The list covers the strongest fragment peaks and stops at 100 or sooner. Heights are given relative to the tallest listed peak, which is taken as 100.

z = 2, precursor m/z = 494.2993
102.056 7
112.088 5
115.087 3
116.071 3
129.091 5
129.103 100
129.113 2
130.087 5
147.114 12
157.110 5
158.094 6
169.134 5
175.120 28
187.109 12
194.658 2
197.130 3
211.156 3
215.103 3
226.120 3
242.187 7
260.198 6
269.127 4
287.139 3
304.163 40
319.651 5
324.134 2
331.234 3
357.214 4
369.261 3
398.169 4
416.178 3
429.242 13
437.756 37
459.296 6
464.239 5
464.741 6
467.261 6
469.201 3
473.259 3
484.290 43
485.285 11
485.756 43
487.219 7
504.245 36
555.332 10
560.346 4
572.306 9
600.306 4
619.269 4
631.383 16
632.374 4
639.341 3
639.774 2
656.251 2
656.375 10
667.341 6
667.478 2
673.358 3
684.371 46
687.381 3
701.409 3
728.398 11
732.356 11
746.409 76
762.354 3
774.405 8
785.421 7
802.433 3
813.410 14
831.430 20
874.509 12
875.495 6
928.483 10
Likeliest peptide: IKDATGAALK
ID confidence: confident
Elemental formula: C43H78N12O14
Calculated monoisotopic mass: 986.5760 Da
Intensity explained: 39%
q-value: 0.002
Protein: Putative adenylylsulfate reductase-associated electron transfer protein QmoB (SAMN02745219_03060, A0A1M6L585)
Position in protein: 490-499
Termini: one end was not made by the enzyme
Fragment assignments: 129.103 y1-H2O+; 130.087 y1-NH3+; 147.114 y1+; 242.187 b2+; 260.198 y2+; 331.234 y3+; 357.214 b3+; 429.242 y9-NH3++; 437.756 y9++; 459.296 y5+; 485.285 parent-H2O++; 560.346 y6+; 631.383 y7+; 639.341 b7-H2O+; 728.398 b8+; 746.409 y8+; 874.509 y9+

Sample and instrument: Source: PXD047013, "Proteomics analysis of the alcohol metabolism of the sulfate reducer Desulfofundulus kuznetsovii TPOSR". This one is from Desulfofundulus sp. TPOSR. Recorded for this sample: strain: TPOSR (DSM 110707); genome: GCF_011393055.1; material: cells; treatment: methanol (20 mM) as electron donor; time: mid-exponential phase. Digestion: trypsin. The peptide ions were fragmented by HCD; the mass spectrometer was Orbitrap Exploris 480.